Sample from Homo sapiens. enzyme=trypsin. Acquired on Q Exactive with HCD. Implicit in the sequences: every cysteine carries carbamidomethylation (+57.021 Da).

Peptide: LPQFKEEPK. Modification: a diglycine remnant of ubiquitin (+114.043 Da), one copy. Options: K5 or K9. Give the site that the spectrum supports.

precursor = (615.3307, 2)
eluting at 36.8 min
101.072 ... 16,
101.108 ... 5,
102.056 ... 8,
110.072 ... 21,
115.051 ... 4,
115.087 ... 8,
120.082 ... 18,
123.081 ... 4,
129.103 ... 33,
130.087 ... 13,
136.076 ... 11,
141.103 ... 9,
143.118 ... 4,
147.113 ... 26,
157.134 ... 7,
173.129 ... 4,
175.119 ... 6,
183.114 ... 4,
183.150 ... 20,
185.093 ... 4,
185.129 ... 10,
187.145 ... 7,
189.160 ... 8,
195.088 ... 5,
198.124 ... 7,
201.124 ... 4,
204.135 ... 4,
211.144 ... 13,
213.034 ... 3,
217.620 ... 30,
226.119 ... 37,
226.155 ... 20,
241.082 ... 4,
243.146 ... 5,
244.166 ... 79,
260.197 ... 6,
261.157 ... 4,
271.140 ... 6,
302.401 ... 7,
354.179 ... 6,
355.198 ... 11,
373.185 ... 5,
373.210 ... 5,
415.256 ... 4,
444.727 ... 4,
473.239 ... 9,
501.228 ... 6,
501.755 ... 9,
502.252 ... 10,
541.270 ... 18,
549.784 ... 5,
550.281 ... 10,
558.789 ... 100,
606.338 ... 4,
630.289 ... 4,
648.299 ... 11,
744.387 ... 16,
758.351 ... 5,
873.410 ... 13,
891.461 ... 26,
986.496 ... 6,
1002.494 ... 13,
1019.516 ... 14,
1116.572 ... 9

The assignment to K5 agrees with y1 at 147.113, y2 at 244.166 and y4 at 502.252, while the assignment to K9 does not. It is on K5, making the peptide LPQFK[GG]EEPK.

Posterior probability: 0.99
Fragment matches:
558.789,y8++
244.166,y2
226.119,int(PQ)
129.103,y1-H2O
891.461,y6
147.113,y1
183.150,a2
226.155,y2-H2O
120.082,Imm-F
101.072,Imm-Q
744.387,y5
1019.516,y7
211.144,b2
1002.494,y7-NH3
130.087,y1-NH3
873.410,int(PQFK[GG]EE)
648.299,int(FK[GG]EE)
355.198,y3-H2O
550.281,y8-NH3++
502.252,y4
1116.572,y8
102.056,Imm-E
198.124,int(PQ-CO)
501.228,int(K[GG]EE)
986.496,b7
373.185,int(PQF)
373.210,y3
101.108,Imm-K
549.784,y8-H2O++